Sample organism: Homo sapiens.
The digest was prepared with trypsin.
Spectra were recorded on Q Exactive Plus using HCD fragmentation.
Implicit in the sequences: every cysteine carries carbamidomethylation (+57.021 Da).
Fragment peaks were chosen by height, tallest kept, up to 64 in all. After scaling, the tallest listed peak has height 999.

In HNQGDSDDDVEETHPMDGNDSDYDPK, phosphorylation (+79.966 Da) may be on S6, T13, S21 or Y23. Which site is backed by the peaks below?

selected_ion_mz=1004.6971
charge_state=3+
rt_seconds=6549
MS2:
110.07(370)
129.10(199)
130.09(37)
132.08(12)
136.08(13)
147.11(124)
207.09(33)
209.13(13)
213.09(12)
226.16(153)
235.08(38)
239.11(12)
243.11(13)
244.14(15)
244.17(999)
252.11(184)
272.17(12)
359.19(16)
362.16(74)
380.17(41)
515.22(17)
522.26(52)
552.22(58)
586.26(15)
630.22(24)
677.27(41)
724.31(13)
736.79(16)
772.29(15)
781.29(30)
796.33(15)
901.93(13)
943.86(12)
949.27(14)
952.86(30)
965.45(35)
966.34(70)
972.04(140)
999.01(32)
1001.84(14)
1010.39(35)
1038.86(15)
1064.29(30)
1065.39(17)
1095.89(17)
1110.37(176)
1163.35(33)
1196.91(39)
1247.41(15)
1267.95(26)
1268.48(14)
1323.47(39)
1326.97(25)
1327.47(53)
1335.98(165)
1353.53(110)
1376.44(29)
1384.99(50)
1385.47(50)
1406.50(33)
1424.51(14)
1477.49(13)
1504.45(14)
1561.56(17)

The modification must be on S6, not on T13, to fit y14++ at 796.33, b8 at 949.27 and b9 at 1064.29. S6 fits y12++ at 677.27, b9 at 1064.29 and y12 at 1353.53; the alternative, S21, fails to. What is seen for y4 at 522.26, y12++ at 677.27 and y12 at 1353.53 fits S6 and does not fit Y23. S6 carries the modification: HNQGDS(+79.97)DDDVEETHPMDGNDSDYDPK.

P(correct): 99%
Peak annotations: immonium H = 110.07 | y1-H2O = 129.10 | y1-NH3 = 130.09 | immonium Y = 136.08 | y1 = 147.11 | int. DP = 213.09 | y2-H2O = 226.16 | b2-NH3 = 235.08 | int. TH = 239.11 | int. NQ = 243.11 | y2 = 244.17 | b2 = 252.11 | y3 = 359.19 | b3-H2O = 362.16 | b3 = 380.17 | y4 = 522.26 | b5 = 552.22 | int. PMDGND = 630.22 | y12++ = 677.27 | y6 = 724.31 | y13-H2O++ = 736.79 | b14-H3PO4++ = 781.29 | y14++ = 796.33 | b8 = 949.27 | b17-H3PO4++ = 952.86 | parent-H3PO4+++ = 972.04 | b17++ = 1001.84 | b9 = 1064.29 | b10-H3PO4 = 1065.39 | b20-H3PO4++ = 1095.89 | b12-H3PO4 = 1323.47 | b24-H3PO4++ = 1335.98 | y12 = 1353.53 | b24-NH3++ = 1376.44 | b13-H3PO4 = 1424.51